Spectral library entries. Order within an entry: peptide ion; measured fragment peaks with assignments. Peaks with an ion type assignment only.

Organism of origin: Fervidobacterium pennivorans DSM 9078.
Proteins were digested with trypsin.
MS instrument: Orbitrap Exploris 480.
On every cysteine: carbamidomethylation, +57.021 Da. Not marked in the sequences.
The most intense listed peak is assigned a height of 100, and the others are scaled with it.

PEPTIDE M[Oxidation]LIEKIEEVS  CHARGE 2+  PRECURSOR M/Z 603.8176
197.128	30	b2-CH4SO
205.118	20	y2
233.131	100	a2
261.127	42	b2
310.212	11	b3-CH4SO
358.161	17	EEV internal
371.231	12	IEK internal
372.178	8	IEE internal
374.211	38	b3
484.314	10	LIEK internal
500.274	10	EKIE internal
501.765	8	b8²⁺
503.254	11	b4
704.387	8	y6
744.434	12	b6
833.428	10	y7
873.474	16	b7
938.518	12	b8-CH4SO
1002.518	42	b8
Confidence: almost certain, 99%